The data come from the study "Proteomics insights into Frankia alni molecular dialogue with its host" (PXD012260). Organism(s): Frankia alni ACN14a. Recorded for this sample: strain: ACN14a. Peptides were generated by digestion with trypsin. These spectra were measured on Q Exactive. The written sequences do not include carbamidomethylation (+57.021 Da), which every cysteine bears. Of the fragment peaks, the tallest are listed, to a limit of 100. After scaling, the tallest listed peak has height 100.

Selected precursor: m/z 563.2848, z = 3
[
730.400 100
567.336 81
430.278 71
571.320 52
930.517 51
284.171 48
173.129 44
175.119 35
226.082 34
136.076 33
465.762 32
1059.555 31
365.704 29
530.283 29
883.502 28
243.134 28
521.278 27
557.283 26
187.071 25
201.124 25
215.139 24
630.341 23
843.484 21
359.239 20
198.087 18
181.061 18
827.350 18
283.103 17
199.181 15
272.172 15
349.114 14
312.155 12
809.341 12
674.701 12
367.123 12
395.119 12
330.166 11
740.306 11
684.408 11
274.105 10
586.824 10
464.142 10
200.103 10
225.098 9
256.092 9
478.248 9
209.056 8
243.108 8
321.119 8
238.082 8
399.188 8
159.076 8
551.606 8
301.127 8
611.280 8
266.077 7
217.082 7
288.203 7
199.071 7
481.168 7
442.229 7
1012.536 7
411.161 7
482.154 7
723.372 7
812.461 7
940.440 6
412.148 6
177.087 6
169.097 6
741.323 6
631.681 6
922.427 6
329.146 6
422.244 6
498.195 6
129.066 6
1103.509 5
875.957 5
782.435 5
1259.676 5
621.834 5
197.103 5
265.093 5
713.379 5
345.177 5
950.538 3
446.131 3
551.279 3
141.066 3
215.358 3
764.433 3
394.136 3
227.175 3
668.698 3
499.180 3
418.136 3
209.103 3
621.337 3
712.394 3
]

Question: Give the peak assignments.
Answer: 175.119 y1 +R, 288.203 y2 +I, 359.239 y3 +A, 430.278 y4 +A, 567.336 y5 +H, 284.171 y5^2, 730.400 y6 +Y, 365.704 y6^2, 843.484 y7 +I, 422.244 y7^2, 930.517 y8 +S, 465.762 y8^2, 1059.555 y9 +E, 530.283 y9^2, 586.824 y10^2 +L, 1259.676 y11 +S, 630.341 y11^2, 723.372 y13^2 +GE, 243.108 b2 +QN, 713.379 y6-17, 521.278 y9-18^2, 621.337 y11-18^2, 621.834 y11-17^2, 225.098 b2-18, 226.082 b2-17, 283.103 b3-17, 411.161 b4-18, 412.148 b4-17, 498.195 b5-18, 499.180 b5-17, 611.280 b6-18, 827.350 b8-18, 940.440 b9-18, 1103.509 b10-18, 557.283 parent-18^3, 159.076 internal-GE-28, 173.129 internal-SL-28, 187.071 internal-GE, 199.071 internal-ES-18, 201.124 internal-SL, 209.103 internal-HA, 217.082 internal-ES, 256.092 internal-GES-18, 274.105 internal-GES, 312.155 internal-ESL-18, 330.166 internal-ESL, 136.076 immonium Y

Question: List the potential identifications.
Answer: QNGESLESIYHAAIR - 99%
Likely co-fragmented peptide: IEAQIPGLER (2+, m/z 563.32): 243.134 b2, 442.229 b4, 571.320 y5, 684.408 y6, 812.461 y7, 883.502 y8, 1012.536 y9